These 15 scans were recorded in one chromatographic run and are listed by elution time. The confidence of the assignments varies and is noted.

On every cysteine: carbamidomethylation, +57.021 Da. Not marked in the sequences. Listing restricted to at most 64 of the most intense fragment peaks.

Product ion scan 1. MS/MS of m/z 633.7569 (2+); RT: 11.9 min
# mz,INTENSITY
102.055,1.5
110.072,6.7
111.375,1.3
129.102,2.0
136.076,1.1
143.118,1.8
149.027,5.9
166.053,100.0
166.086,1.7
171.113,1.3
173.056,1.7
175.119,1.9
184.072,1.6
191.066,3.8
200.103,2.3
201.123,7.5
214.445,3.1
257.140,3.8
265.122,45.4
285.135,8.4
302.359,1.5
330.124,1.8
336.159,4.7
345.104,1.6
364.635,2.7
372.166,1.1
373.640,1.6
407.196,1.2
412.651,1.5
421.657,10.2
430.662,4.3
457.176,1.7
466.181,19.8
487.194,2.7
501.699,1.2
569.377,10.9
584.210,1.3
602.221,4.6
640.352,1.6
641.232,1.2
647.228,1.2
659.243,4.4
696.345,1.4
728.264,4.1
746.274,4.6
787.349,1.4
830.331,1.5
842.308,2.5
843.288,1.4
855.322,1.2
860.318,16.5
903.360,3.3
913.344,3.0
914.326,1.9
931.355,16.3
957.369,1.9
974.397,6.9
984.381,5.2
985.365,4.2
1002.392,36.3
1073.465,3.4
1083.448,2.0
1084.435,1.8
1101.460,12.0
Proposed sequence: HFSDDGSNAAVM(ox)
ID confidence: 99%
Precursor mass error: +0.8 ppm; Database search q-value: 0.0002; Cleavage: one end was not made by the enzyme
Assignments: y(1) (166.05) | y(2) (265.12) | b(10) (1002.39) | b(9)²⁺ (466.18) | b(8) (860.32) | b(9) (931.36) | b(11) (1101.46) | b(8)-H2O²⁺ (421.66) | b(2) (285.14) | y(2)-CH4SO (201.12) | a(10) (974.40) | H immonium (110.07) | b(10)-H2O (984.38) | y(3) (336.16) | b(5) (602.22) | b(7) (746.27) | b(6) (659.24) | b(8)²⁺ (430.66) | b(10)-NH3 (985.37) | b(7)-H2O (728.26) | a(2) (257.14) | a(11) (1073.47) | a(9) (903.36) | b(9)-H2O (913.34) | b(7)-H2O²⁺ (364.64) | b(4) (487.19) | b(8)-H2O (842.31) | b(11)-H2O (1083.45) | b(9)-NH3 (914.33) | b(6)²⁺ (330.12) | int AV-CO (143.12) | b(11)-NH3 (1084.44) | b(9)-H2O²⁺ (457.18) | int DG (173.06) | b(7)²⁺ (373.64) | y(1)-CH4SO (102.06) | b(8)-NH3 (843.29) | int AV (171.11) | b(5)-H2O (584.21) | y(4) (407.20) | b(10)²⁺ (501.70) | b(6)-H2O (641.23) | b(3) (372.17)

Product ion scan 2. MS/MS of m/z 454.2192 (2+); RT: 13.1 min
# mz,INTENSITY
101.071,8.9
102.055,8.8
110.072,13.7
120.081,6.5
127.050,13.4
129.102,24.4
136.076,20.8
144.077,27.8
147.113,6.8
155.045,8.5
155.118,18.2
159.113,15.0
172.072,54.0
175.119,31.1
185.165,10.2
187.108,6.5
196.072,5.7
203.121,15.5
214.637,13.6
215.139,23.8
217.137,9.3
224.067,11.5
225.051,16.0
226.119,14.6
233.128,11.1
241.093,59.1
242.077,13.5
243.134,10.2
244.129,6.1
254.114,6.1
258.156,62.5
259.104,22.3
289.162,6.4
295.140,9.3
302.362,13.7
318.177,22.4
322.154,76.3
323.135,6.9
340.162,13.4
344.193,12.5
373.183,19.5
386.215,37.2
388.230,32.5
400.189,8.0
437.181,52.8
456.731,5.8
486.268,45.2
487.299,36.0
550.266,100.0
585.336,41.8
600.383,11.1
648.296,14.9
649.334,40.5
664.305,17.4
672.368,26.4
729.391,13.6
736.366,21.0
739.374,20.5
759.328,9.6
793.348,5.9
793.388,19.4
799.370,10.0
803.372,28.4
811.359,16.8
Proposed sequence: NGSVLDM(ox)R
ID confidence: 99%
Precursor mass error: +1.0 ppm; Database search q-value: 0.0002; Cleavage: one end was not made by the enzyme
Assignments: y(4) (550.27) | y(2) (322.15) | y(2)-CH4SO (258.16) | b(3)-H2O (241.09) | b(2) (172.07) | y(3) (437.18) | y(4)-CH4SO (486.27) | y(5)-CH4SO (585.34) | y(5) (649.33) | y(1) (175.12) | a(2) (144.08) | y(6)-CH4SO (672.37) | b(3) (259.10) | y(6) (736.37) | y(3)-CH4SO (373.18) | y(7) (793.39) | int GSV-H2O (226.12) | y(7)-CH4SO (729.39) | b(3)-NH3 (242.08) | b(4)-H2O (340.16) | b(2)-NH3 (155.05) | int GSV (244.13)

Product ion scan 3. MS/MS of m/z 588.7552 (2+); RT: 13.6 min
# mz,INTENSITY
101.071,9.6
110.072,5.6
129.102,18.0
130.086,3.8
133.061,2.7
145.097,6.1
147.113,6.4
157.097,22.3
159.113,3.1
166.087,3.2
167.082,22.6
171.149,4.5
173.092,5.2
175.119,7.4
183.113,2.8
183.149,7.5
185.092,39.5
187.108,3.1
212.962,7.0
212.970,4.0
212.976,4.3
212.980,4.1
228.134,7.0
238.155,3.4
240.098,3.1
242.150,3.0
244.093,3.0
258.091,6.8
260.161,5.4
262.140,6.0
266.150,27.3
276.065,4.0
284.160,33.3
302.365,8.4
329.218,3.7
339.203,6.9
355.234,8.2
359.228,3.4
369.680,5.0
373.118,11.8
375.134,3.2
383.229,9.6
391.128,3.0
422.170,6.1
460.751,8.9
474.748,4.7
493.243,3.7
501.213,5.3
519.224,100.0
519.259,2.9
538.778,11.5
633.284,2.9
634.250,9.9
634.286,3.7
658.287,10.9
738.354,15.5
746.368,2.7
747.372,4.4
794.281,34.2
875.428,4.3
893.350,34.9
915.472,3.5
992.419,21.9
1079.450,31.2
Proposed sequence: PSVVCDPCDK
ID confidence: 99%
Precursor mass error: +0.6 ppm; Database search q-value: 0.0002
Assignments: y(4) (519.22) | b(2) (185.09) | y(7) (893.35) | y(6) (794.28) | b(3) (284.16) | y(9) (1079.45) | b(3)-H2O (266.15) | b(2)-H2O (167.08) | a(2) (157.10) | y(8) (992.42) | y(1)-H2O (129.10) | int CDP (373.12) | b(6) (658.29) | y(5) (634.25) | b(4) (383.23) | a(4) (355.23) | int PC (258.09) | y(1) (147.11) | y(3) (422.17) | y(2) (262.14) | y(4)-H2O (501.21) | int CD (276.07) | y(1)-NH3 (130.09) | int VCD (375.13) | int SV (187.11) | int SV-CO (159.11)

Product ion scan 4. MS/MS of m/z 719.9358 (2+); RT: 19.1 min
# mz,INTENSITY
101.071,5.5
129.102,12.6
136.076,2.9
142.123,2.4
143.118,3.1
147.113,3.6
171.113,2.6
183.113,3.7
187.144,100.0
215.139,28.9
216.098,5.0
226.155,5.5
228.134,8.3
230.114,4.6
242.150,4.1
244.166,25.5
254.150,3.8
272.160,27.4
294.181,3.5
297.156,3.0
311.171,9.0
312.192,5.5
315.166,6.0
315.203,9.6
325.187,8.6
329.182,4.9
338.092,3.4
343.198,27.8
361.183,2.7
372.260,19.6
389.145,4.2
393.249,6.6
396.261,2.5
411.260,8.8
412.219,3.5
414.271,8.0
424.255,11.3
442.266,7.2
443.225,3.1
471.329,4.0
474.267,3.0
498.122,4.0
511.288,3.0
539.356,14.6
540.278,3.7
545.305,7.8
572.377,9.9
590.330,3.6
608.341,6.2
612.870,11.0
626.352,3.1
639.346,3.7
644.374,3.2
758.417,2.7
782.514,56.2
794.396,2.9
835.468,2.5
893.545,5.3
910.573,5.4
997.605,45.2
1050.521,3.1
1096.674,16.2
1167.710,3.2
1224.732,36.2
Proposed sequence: TIGAVSQPITVKPK
ID confidence: 99%
Precursor mass error: +1.1 ppm; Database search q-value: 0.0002; Cleavage: one end was not made by the enzyme
Assignments: a(2) (187.14) | y(7) (782.51) | y(9) (997.61) | y(12) (1224.73) | b(2) (215.14) | b(4) (343.20) | b(3) (272.16) | y(2) (244.17) | y(3) (372.26) | y(10) (1096.67) | int PITVK (539.36) | y(1)-H2O (129.10) | b(5)-H2O (424.26) | y(12)²⁺ (612.87) | y(5) (572.38) | a(4) (315.20) | int PITV (411.26) | b(4)-H2O (325.19) | int GAV (228.13) | a(5) (414.27) | b(5) (442.27) | int VSQ (315.17) | Q immonium (101.07) | int PIT (312.19) | y(2)-H2O (226.16) | y(8) (910.57) | y(8)-NH3 (893.55) | int SQ (216.10) | int IGA (242.15) | y(4) (471.33) | b(3)-H2O (254.15) | b(7)-H2O (639.35) | y(1) (147.11) | int PIT-H2O (294.18) | int VSQP (412.22) | y(11) (1167.71) | int IG-CO (143.12) | b(6)-H2O (511.29) | int VSQ-H2O (297.16) | int IG (171.11)

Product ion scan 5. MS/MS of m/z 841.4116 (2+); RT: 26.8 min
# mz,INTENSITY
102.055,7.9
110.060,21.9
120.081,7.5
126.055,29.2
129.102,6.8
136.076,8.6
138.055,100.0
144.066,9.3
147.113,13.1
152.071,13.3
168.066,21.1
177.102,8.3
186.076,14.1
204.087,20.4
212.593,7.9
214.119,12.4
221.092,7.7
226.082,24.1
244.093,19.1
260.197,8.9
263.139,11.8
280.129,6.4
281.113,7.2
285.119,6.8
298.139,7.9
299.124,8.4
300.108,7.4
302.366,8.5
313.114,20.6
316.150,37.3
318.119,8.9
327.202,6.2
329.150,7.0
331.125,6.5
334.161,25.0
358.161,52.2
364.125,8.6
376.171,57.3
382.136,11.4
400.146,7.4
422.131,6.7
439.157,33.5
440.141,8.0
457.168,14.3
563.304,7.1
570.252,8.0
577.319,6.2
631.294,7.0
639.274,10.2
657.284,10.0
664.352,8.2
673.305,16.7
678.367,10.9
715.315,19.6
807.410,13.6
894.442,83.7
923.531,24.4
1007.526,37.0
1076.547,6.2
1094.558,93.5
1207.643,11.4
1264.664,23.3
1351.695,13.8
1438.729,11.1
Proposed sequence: ENSSGLSISETSTEIK
ID confidence: 45%
Runners-up: ENSSGLSISETTSEIK 35%
The fragments do not clearly separate these candidates.
Assignments under the best match: y(10) (1094.56) | y(8) (894.44) | y(9) (1007.53) | b(2)-H2O (226.08) | y(12) (1264.66) | b(3)-H2O (313.11) | b(2) (244.09) | b(5)-H2O (457.17) | y(13) (1351.70) | y(7) (807.41) | y(1) (147.11) | y(11) (1207.64) | y(14) (1438.73) | y(6) (678.37) | b(7)-H2O (657.28) | y(2) (260.20) | b(6)-H2O (570.25) | a(1) (102.06) | b(4)-H2O (400.15) | y(1)-H2O (129.10) | b(3) (331.13) | y(10)-H2O (1076.55) | y(5) (577.32)

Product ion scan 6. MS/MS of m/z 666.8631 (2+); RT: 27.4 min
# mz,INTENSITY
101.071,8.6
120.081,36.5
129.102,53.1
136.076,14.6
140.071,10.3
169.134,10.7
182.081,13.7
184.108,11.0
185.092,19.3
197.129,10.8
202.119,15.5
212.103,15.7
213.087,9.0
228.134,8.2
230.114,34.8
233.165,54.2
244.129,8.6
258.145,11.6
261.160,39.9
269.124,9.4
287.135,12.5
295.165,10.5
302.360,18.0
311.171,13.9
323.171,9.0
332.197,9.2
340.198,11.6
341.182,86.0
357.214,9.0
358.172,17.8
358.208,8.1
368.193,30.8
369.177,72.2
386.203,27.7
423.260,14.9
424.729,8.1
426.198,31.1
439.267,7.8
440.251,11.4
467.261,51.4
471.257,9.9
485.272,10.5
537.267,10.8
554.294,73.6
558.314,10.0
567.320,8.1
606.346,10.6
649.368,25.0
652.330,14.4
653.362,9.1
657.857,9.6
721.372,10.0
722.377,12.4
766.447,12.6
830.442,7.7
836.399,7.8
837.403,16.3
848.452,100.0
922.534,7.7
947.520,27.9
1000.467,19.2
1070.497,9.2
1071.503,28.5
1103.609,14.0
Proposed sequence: QTGVVPVNDKLY
ID confidence: 99%
Precursor mass error: +2.3 ppm; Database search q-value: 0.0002; Cleavage: one end was not made by the enzyme
Assignments: y(7) (848.45) | int PVNDK (554.29) | b(4)-NH3 (369.18) | b(5)-H2O (467.26) | b(2) (230.11) | int PVND (426.20) | b(4)-H2O (368.19) | y(8) (947.52) | b(4) (386.20) | int NDK (358.17) | b(2)-H2O (212.10) | a(2) (202.12) | y(3) (423.26) | Y immonium (136.08) | y(5) (652.33) | y(10) (1103.61) | int PVN (311.17) | y(1) (182.08) | b(3) (287.14) | int TGV (258.15) | int VP (197.13) | int VP-CO (169.13) | y(2) (295.17) | b(5) (485.27) | int NDKL (471.26) | parent-H2O²⁺ (657.86) | b(3)-H2O (269.12) | b(2)-NH3 (213.09) | int DKL (357.21) | a(1) (101.07) | int DK (244.13) | b(11)-H2O²⁺ (567.32) | a(4) (358.21) | y(7)²⁺ (424.73) | y(7)-H2O (830.44)

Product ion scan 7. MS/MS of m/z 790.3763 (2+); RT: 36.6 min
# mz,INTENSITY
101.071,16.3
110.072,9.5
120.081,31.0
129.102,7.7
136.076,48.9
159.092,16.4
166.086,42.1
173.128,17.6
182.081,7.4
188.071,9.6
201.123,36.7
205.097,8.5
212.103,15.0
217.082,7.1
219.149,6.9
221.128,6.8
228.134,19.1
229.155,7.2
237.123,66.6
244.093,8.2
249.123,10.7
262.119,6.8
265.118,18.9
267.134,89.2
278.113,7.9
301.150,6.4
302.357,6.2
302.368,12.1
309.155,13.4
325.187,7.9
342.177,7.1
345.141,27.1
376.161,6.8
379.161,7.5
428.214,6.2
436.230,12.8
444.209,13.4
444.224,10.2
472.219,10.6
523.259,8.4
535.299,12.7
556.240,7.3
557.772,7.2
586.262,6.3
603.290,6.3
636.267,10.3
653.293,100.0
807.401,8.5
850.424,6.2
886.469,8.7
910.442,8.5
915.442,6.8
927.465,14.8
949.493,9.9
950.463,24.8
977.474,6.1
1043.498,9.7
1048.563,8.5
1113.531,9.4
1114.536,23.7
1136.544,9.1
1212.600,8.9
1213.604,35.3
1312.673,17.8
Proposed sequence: SEQVWPSDKPM(ox)IF
ID confidence: 99%
Precursor mass error: -0.5 ppm; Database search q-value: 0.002; Cleavage: one end was not made by the enzyme
Assignments: y(1) (166.09) | F immonium (120.08) | b(3) (345.14) | y(8) (950.46) | W immonium (159.09) | Q immonium (101.07) | b(4) (444.21) | y(9) (1136.54) | y(8)-CH4SO (886.47) | y(4) (523.26) | b(2) (217.08)

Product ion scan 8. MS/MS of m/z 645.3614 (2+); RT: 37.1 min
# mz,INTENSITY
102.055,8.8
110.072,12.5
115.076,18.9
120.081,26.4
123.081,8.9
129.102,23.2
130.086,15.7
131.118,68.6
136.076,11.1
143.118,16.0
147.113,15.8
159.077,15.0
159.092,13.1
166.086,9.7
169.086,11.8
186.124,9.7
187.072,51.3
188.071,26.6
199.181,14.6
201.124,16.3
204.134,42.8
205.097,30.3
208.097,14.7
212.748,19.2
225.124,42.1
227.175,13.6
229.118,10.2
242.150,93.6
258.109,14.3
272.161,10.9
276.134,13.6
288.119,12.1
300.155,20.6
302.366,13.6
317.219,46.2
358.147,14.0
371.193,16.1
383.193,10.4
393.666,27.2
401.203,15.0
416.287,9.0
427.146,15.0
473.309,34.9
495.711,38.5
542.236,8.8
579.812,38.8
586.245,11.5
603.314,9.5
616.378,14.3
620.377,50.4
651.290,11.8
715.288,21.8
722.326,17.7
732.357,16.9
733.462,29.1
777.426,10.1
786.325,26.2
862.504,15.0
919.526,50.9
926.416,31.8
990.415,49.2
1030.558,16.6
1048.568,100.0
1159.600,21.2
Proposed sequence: IQEGEIFGVIGK
ID confidence: 99%
Precursor mass error: +4.3 ppm; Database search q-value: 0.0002; Cleavage: one end was not made by the enzyme
Assignments: y(10) (1048.57) | b(2) (242.15) | int EG (187.07) | y(9) (919.53) | y(6) (620.38) | y(3) (317.22) | y(2) (204.13) | b(2)-NH3 (225.12) | y(11)-H2O²⁺ (579.81) | y(5) (473.31) | int FG (205.10) | y(7) (733.46) | F immonium (120.08) | y(1)-H2O (129.10) | y(11)-NH3 (1159.60) | int GEI (300.16) | y(10)-H2O (1030.56) | b(3) (371.19) | y(1) (147.11) | y(1)-NH3 (130.09) | y(8) (862.50) | int EG-CO (159.08) | int QE (258.11) | y(2)-H2O (186.12) | y(4) (416.29) | E immonium (102.06)

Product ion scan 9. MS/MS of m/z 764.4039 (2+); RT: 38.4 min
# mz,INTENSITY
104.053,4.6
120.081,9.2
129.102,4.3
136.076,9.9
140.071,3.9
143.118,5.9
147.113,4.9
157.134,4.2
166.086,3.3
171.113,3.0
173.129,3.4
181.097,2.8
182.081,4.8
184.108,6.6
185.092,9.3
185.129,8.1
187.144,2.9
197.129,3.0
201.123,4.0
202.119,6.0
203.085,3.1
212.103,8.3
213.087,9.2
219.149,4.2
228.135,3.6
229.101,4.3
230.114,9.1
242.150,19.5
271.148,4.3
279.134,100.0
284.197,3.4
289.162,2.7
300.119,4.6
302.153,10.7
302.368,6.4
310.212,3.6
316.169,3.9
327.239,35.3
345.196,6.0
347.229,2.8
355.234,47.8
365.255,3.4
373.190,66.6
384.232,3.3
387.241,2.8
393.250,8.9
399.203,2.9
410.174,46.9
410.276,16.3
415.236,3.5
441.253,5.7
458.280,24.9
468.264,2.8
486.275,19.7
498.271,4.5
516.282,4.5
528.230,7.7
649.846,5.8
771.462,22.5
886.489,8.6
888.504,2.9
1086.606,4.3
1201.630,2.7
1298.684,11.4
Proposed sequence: QTPDSLDPVLDSLK
ID confidence: 85%
Precursor mass error: +6.8 ppm; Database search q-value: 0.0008; Cleavage: one end was not made by the enzyme
Assignments: y(7) (771.46) | y(12) (1298.68) | b(2)-NH3 (213.09) | b(2) (230.11) | y(8) (886.49) | b(2)-H2O (212.10) | a(2) (202.12) | y(12)²⁺ (649.85) | y(1) (147.11) | y(1)-H2O (129.10) | y(10) (1086.61) | y(3) (347.23) | y(11) (1201.63)

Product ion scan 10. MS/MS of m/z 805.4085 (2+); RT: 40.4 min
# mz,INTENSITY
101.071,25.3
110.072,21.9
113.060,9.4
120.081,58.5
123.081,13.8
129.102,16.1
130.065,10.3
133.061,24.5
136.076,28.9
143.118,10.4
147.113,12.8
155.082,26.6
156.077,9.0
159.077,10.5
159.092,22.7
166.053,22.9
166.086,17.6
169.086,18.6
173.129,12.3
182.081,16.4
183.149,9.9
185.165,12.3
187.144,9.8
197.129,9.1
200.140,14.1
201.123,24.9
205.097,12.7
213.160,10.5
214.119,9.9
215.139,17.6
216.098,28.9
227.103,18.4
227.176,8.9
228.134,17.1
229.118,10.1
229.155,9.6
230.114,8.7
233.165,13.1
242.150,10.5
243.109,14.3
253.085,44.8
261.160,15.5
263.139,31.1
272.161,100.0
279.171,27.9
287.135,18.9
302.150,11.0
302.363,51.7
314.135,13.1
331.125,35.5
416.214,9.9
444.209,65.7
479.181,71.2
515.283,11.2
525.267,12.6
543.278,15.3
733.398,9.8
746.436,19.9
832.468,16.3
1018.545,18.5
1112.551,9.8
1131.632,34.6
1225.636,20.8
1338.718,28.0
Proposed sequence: SAQVPLHVWLPESM(ox)
ID confidence: 99%
Precursor mass error: +3.4 ppm; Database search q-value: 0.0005; Cleavage: one end was not made by the enzyme
Assignments: y(4) (479.18) | y(2) (253.09) | b(10) (1131.63) | Q immonium (101.07) | y(1) (166.05) | W immonium (159.09) | H immonium (110.07) | int PLHVWL (746.44) | b(3) (287.14) | b(9) (1018.55) | b(8) (832.47) | int PES (314.14) | b(2) (159.08) | b(7) (733.40)

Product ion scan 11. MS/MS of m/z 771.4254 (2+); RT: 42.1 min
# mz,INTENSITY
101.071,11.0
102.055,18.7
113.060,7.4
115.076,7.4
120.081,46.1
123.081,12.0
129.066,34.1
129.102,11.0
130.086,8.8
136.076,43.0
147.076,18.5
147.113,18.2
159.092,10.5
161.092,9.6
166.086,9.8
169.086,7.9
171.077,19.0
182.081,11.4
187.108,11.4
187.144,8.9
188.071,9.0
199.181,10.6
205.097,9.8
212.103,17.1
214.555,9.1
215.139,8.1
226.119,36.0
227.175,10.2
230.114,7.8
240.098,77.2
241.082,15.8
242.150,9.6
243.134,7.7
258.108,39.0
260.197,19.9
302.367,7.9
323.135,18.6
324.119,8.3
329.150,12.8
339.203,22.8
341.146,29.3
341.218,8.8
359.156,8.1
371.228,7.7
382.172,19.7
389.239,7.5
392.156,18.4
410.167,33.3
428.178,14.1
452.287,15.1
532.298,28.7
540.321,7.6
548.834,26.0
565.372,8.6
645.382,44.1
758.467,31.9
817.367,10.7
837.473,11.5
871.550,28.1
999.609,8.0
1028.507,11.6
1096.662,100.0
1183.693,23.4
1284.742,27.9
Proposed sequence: EQTSPQLIIE(me)ELK
ID confidence: 90%
Precursor mass error: +0.9 ppm; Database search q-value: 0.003
Assignments: y(9) (1096.66) | b(2)-H2O (240.10) | y(5) (645.38) | b(2) (258.11) | int PQ (226.12) | y(6) (758.47) | b(3)-H2O (341.15) | y(4) (532.30) | y(7) (871.55) | y(11) (1284.74) | y(9)²⁺ (548.83) | y(10) (1183.69) | int PQL (339.20) | y(2) (260.20) | a(1) (102.06) | y(1) (147.11) | b(2)-NH3 (241.08) | int PQLI (452.29) | b(4)-H2O (428.18) | Q immonium (101.07) | y(1)-H2O (129.10) | int LI-CO (199.18) | int LI (227.18) | int QL (242.15) | y(1)-NH3 (130.09) | int PQLII (565.37) | int EL-CO (215.14) | b(3) (359.16) | y(8) (999.61) | a(2) (230.11) | int EL (243.13) | y(3)-H2O (371.23) | y(9)-NH3²⁺ (540.32) | y(3) (389.24)

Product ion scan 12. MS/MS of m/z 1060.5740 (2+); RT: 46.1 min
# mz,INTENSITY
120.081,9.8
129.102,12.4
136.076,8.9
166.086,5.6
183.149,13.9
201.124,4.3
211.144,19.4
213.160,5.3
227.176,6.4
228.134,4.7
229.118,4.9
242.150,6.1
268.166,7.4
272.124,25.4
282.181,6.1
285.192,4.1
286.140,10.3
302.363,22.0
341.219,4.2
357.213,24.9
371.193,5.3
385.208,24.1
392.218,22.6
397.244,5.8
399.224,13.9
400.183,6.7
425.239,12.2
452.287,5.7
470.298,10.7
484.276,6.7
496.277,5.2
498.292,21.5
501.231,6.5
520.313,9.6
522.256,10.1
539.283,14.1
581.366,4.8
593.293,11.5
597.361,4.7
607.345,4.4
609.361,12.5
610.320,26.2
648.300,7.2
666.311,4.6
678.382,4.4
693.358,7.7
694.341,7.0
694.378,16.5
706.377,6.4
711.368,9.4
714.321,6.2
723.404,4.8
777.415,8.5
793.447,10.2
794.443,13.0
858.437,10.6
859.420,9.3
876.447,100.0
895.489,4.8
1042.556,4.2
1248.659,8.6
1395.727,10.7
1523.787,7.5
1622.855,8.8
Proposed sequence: VGDIIVQFNNNIVSSKPLY
ID confidence: 99%
Precursor mass error: +1.0 ppm; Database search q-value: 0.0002; Cleavage: one end was not made by the enzyme
Assignments: b(3) (272.12) | a(4) (357.21) | b(4) (385.21) | y(3) (392.22) | b(5) (498.29) | y(6) (694.38) | int GDII (399.22) | a(2) (129.10) | y(12) (1395.73) | a(5) (470.30) | int GDI (286.14) | y(7) (793.45) | F immonium (120.08) | y(4) (520.31) | Y immonium (136.08) | y(14) (1622.86) | y(11) (1248.66) | y(13) (1523.79) | b(6) (597.36) | y(5) (607.35) | int IVQ (341.22)

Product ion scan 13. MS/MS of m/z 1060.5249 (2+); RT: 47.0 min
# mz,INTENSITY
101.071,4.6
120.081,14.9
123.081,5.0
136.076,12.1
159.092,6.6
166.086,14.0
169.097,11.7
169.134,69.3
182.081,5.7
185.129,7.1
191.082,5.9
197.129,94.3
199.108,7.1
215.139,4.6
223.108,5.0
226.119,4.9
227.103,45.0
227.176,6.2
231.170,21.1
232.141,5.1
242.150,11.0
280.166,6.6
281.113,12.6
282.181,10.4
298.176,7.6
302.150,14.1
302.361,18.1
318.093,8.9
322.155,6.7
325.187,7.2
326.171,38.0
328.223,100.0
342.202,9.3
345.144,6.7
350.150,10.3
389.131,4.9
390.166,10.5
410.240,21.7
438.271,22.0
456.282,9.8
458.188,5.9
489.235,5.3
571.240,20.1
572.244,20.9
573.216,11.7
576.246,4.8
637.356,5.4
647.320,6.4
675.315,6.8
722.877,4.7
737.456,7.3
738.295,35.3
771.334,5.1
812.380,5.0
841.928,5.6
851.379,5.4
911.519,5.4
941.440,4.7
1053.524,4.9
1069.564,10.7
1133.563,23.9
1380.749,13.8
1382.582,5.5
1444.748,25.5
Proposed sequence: YWPEVPTIPIM(ox)VTGATDGR as its M+1 isotope
ID confidence: 35%
Assignments: y(14) (1444.75) | y(11) (1133.56) | y(14)-CH4SO (1380.75) | Y immonium (136.08) | y(11)-CH4SO (1069.56) | b(2) (350.15) | b(5) (675.32) | a(2) (322.16) | W immonium (159.09) | a(5) (647.32) | y(2) (232.14) | b(4) (576.25) | y(14)²⁺ (722.88)

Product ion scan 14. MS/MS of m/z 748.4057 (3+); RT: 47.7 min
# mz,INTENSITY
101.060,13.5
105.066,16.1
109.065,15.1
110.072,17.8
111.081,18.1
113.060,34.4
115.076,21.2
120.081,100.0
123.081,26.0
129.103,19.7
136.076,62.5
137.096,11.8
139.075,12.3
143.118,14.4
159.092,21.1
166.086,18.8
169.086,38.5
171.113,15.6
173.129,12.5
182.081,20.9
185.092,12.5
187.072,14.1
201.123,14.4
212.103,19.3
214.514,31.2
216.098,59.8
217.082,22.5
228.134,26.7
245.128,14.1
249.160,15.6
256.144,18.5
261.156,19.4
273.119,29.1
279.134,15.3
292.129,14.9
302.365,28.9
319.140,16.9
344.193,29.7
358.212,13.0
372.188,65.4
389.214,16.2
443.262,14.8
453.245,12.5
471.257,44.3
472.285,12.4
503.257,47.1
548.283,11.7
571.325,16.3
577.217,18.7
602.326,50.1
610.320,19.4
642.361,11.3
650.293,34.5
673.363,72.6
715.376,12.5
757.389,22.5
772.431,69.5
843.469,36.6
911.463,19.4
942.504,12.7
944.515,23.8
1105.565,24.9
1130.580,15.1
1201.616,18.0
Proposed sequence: SQGVVPFLNVADATAVAVNQGGK as its M+1 isotope
ID confidence: 90%
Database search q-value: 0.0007
Assignments: F immonium (120.08) | y(7) (673.36) | y(8) (772.43) | b(4) (372.19) | b(2) (216.10) | y(6) (602.33) | y(5) (503.26) | b(5) (471.26) | y(9) (843.47) | a(4) (344.19) | b(3) (273.12) | int LN (228.13) | y(10) (944.52) | y(1)-H2O (129.10) | y(3) (261.16) | y(13) (1201.62) | int PFLNV (571.33) | y(4) (389.21) | int VA (171.11) | y(12) (1130.58) | a(5) (443.26) | int VA-CO (143.12) | int AD (187.07) | int PF (245.13) | int PFL (358.21) | b(9) (942.50) | b(7) (715.38) | b(5)-H2O (453.25) | int PFLNVA (642.36)

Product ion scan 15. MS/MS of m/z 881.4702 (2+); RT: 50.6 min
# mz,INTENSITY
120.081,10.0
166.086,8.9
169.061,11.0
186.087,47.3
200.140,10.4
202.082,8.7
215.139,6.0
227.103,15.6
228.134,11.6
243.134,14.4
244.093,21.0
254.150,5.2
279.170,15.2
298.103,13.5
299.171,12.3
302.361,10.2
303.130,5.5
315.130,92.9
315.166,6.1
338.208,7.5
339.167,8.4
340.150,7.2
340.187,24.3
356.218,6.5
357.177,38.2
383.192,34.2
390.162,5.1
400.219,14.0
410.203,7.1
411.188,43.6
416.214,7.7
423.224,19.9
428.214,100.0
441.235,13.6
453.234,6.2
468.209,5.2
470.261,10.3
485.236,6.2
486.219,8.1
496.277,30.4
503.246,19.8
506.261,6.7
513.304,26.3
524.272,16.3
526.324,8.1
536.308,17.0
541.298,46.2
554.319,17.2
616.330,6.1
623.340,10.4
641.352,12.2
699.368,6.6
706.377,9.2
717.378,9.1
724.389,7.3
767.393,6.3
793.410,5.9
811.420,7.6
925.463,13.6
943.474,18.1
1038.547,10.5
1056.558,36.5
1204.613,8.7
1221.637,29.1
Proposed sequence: ANELLPELTLSTSNLF
ID confidence: 85%
Precursor mass error: +3.5 ppm; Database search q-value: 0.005; Cleavage: one end was not made by the enzyme
Assignments: b(4) (428.21) | b(3) (315.13) | b(2) (186.09) | b(5) (541.30) | b(4)-NH3 (411.19) | int NEL (357.18) | y(11) (1221.64) | a(5) (513.30) | int LPE (340.19) | int NE (244.09) | int PELTL (554.32) | b(5)-NH3 (524.27) | int PE (227.10) | y(2) (279.17) | int EL (243.13) | a(4) (400.22) | int PELT (441.24) | b(3)-NH3 (298.10) | int PELTLS (641.35) | int NL (228.13) | b(2)-NH3 (169.06) | int NL-CO (200.14) | int NELL (470.26) | F immonium (120.08) | y(1) (166.09) | int SN (202.08) | y(11)-NH3 (1204.61) | int NEL-H2O (339.17) | int TSNL (416.21) | int ELL-H2O (338.21) | b(4)-H2O (410.20) | int ELL (356.22) | b(7) (767.39) | int SNL (315.17) | int LT (215.14) | int TSN (303.13) | int STSN (390.16)

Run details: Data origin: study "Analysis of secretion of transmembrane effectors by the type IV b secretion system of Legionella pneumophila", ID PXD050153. Sample from Legionella pneumophila. Cleaved with trypsin. Spectra were recorded on Q Exactive using HCD fragmentation.